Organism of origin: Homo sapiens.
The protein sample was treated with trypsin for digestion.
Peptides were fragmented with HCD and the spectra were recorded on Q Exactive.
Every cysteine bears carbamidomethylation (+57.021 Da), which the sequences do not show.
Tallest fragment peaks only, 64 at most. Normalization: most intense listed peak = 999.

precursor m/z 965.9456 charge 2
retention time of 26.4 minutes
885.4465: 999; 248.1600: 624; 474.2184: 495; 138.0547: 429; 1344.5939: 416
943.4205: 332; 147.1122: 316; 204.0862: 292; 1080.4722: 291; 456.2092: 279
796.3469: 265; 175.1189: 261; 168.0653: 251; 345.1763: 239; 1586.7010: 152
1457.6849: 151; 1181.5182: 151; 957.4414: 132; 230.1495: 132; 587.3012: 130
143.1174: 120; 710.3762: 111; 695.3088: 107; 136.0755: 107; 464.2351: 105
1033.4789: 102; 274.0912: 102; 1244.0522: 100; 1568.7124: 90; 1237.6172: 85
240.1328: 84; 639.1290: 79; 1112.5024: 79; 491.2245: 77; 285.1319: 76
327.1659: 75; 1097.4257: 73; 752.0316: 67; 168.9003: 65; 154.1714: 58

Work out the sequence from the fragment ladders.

The precursor at m/z 965.9456, charge 2+, has a neutral mass of 1929.877 Da.

The y series goes from the C-terminus, and its starting value is water plus a proton (19.018):
y1 147.1122: +128.0944 = K
y2 248.1600: +101.0478 = T
y4 464.2351: +216.0751 = a gap consistent with D + T, or E + S
y6 695.3088: +231.0737 = a gap consistent with A + C(+57.02)
y7 796.3469: +101.0381 = T
y8 943.4205: +147.0736 = F
y9 1080.4722: +137.0517 = H
y10 1181.5182: +101.0460 = T
y11 1344.5939: +163.0757 = Y
y12 1457.6849: +113.0910 = L/I
Intact peptide (MH+) less the final y ion: 473.20 = a gap of unknown composition

b series, N-terminal end first, starting from the mass of a proton (1.007):
b 345.1763: +344.1690 = a gap of unknown composition
b 474.2184: +129.0421 = E
b 587.3012: +113.0828 = L/I
b 1568.7124: +981.4112 = a gap of unknown composition
Spacing between the final b ion and MH+ minus water: 344.16 = a gap of unknown composition

From b 1568.7124, y 464.2351 and the neutral mass: 101.06 = T
From b 1568.7124, y 248.1600 and the neutral mass: 115.02 = D

These singly charged ions give only part of the sequence: {344.1690}ELYTHFT{231.0737}TDTK. Read L as L or I.

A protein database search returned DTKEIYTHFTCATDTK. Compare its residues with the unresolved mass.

344.1690 = DTK (calculated 344.170)
231.0737 = C[Carbamidomethyl]A (calculated 231.068)
The whole peptide comes to 1929.878 Da, against 1929.877 measured.

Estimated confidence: confident
Annotation: 136.0755 = imm. Y; 147.1122 = y1; 230.1495 = y2-18; 248.1600 = y2; 285.1319 = int HF; 327.1659 = b3-18; 345.1763 = b3; 456.2092 = b4-18; 464.2351 = y4; 474.2184 = b4; 587.3012 = b5; 695.3088 = y6; 796.3469 = y7; 943.4205 = y8; 957.4414 = parent-17^2; 1080.4722 = y9; 1181.5182 = y10; 1344.5939 = y11; 1457.6849 = y12; 1568.7124 = b13; 1586.7010 = y13